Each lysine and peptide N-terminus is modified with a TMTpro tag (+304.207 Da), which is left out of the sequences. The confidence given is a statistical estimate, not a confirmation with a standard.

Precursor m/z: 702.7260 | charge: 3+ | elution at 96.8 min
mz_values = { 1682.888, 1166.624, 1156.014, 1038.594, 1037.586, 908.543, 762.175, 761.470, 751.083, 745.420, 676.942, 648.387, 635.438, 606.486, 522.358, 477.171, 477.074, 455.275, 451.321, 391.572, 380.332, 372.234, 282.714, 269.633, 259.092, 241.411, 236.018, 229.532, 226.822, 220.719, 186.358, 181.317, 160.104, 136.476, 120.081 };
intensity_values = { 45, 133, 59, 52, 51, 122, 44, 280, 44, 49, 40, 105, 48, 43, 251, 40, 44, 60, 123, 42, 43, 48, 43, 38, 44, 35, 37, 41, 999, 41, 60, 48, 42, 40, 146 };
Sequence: LETLFEEMSSLAK (secure, 99%)
Mods: only the fixed ones; Theoretical neutral mass: 2105.1575 Da; Precursor mass error: -0.6 ppm; Matched intensity: 39%; Bonds covered: 8 of 12; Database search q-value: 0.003; Protein match: Aspartokinase (lysC, Q6MRF3); Order not shown by the fragments: L1-T3, M8-S10
Assigned peaks:
120.081 immonium F
451.321 y1
522.358 y2
635.438 y3
648.387 b3
761.470 b4
908.543 b5
1037.586 b6
1038.594 b6 isotope
1166.624 b7

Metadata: Source organism: Bdellovibrio bacteriovorus HD100. Sample conditions: strain: HD100 and K-12 MG1655; material: cell pellet; genotype: wild type; medium: Ca/HEPES buffer. The proteins were cleaved with trypsin. Source instrument: Orbitrap Fusion Lumos.